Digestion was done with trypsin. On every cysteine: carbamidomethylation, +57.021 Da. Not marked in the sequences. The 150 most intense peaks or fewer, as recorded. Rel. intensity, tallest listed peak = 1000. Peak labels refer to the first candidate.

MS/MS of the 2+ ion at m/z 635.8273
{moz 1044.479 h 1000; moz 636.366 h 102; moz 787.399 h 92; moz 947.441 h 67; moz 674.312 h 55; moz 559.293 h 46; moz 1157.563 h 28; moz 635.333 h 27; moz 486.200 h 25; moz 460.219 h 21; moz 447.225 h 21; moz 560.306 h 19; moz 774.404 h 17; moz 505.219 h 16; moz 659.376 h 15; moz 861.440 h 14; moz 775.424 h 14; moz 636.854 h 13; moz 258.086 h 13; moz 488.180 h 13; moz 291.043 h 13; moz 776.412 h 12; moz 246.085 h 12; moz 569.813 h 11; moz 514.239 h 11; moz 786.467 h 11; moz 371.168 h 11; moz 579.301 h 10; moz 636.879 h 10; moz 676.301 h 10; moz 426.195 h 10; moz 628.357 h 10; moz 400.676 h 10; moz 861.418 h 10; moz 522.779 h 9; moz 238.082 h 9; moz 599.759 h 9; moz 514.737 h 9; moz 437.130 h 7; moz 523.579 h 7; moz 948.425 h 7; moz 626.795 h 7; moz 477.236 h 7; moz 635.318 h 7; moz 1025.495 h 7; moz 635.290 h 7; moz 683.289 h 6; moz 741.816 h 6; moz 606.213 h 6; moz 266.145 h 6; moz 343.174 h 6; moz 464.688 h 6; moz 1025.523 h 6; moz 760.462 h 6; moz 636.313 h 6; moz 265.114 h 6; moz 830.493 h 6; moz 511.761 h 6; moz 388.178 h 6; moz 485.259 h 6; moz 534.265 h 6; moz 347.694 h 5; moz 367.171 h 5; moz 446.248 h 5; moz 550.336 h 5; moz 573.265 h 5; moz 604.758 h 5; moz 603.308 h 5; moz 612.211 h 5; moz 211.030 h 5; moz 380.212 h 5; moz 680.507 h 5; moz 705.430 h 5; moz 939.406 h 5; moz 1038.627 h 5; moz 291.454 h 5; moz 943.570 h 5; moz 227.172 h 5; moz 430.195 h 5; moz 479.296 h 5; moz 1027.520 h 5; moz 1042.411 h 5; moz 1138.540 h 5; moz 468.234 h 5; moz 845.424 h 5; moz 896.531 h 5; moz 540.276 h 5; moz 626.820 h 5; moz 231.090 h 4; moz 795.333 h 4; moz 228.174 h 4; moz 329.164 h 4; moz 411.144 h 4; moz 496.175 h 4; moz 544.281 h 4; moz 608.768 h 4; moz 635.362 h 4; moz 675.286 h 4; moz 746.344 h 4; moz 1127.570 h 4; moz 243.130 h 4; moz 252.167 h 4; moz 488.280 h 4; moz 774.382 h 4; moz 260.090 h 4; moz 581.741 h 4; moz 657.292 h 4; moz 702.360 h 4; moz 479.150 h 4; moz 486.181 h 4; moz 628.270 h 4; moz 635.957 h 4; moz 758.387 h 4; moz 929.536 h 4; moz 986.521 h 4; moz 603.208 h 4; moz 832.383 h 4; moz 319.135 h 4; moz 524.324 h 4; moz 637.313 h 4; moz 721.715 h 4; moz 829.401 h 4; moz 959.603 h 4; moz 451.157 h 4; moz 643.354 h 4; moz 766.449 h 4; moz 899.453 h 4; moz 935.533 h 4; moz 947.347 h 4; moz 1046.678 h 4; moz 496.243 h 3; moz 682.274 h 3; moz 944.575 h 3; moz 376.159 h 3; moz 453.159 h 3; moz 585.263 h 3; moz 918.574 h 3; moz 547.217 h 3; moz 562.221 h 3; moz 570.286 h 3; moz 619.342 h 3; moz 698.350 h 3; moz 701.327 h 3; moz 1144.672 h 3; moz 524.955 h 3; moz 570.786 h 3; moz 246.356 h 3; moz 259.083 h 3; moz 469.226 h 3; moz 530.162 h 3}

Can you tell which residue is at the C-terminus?
Arginine, R.

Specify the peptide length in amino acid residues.
A total of 11 residues.

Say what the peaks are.
y_4 460.219 | y_5 559.293 | y_6 674.312 | y_7 787.399 | y_8 947.441 | y_9 1044.479 | y_10 1157.563 | y_10(2+) 579.301 | b_2 227.172 | y_6-NH3 657.292 | y_9-NH3(2+) 514.239 | y_10-H2O(2+) 570.286 | prec-H2O(2+) 626.820 | internal PC 258.086 | internal PCLD 486.200 | internal PCLDV 585.263 | y_9-NH3(2+)+i 514.737 | y_10-H2O(2+)+i 570.786

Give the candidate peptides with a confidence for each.
IIPCLDVNNGR (99%)